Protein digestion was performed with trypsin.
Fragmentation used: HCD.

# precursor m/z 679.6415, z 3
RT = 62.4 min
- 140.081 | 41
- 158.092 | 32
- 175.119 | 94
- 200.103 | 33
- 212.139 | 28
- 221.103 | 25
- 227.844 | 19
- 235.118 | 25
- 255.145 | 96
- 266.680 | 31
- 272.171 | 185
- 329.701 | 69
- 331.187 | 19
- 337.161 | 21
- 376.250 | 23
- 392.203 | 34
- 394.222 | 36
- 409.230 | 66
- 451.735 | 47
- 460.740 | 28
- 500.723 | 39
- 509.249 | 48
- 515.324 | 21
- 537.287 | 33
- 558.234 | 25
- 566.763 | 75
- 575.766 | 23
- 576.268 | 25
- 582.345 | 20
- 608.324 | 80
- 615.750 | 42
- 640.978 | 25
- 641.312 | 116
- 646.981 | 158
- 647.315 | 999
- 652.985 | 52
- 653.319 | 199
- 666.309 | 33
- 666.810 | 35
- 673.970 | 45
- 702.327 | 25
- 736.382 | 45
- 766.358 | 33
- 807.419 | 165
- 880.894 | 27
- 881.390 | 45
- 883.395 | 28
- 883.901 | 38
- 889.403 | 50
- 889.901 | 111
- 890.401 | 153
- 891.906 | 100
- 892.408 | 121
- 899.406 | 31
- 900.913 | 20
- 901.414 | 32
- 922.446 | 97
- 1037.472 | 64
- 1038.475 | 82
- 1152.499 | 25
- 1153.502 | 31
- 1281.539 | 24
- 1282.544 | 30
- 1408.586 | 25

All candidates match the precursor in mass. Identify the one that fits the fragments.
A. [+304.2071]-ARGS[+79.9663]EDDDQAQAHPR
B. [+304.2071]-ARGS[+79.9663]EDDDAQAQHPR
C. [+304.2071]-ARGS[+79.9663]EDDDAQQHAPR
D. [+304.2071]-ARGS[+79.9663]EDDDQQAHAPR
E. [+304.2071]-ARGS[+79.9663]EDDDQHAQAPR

The answer is [+304.2071]-ARGS[+79.9663]EDDDAQAQHPR, option B. Count of matched b and y ions: 14 for A, 16 for B, 14 for C, 12 for D and 12 for E.

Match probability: 99%
Explained peaks:
y1-NH3	158.092
y1	175.119
y2-NH3	255.145
b2²⁺	266.680
y2	272.171
b4-H3PO4²⁺	329.701
internal AQH	337.161
b1	376.250
y3-NH3	392.203
b5-H3PO4²⁺	394.222
y3	409.230
b6-H3PO4²⁺	451.735
b6²⁺	500.723
b7-H3PO4²⁺	509.249
b2-NH3	515.324
y4	537.287
b7²⁺	558.234
b8-H3PO4²⁺	566.763
y5	608.324
b8²⁺	615.750
parent-H3PO4³⁺	646.981
b10-H3PO4²⁺	666.309
b10-H3PO4²⁺ isotope	666.810
parent-NH3³⁺	673.970
y6	736.382
y7	807.419
y8	922.446
y9	1037.472
y9 isotope	1038.475
y10	1152.499
y10 isotope	1153.502
y11	1281.539
y11 isotope	1282.544